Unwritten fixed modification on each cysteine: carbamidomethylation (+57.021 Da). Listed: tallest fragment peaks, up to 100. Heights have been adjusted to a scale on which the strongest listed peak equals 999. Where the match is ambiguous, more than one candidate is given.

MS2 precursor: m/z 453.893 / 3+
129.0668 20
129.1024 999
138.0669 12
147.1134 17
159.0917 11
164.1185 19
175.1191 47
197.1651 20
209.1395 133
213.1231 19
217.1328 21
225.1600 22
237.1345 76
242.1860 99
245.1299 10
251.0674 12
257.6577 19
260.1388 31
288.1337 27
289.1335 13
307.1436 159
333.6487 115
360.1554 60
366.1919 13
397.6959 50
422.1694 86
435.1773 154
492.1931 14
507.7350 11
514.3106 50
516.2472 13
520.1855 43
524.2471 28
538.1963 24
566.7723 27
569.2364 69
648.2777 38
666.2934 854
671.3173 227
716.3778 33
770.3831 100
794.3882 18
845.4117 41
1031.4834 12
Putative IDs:
* GAVTWESDPNRK (probable, 90%)
Intensity explained: 32%; Cleavages seen: 7 of 11; Source protein: Glucoamylase (glaA, P36914); Taxon: Aspergillus oryzae; Observed mass: 1358.657 Da; Termini: one end was not made by the enzyme; Order taken from the database: G1-A2, S7-D8, P9-R11
Fragment annotation: 147.1134 is y1, 514.3106 is y4, 257.6577 is y4++, 716.3778 is y6, 845.4117 is y7, 1031.4834 is y8, 516.2472 is y8++, 566.7723 is y9++, 129.0668 is b2, 129.1024 is y1-H2O, 507.7350 is y8-NH3++, 159.0917 is imm. W

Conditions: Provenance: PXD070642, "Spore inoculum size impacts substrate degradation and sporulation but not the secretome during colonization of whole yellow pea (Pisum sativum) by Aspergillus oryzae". The study covers Lathyrus oleraceus and Aspergillus oryzae RIB40. Enzyme used for proteolysis: trypsin. Spectra from Orbitrap Exploris 480.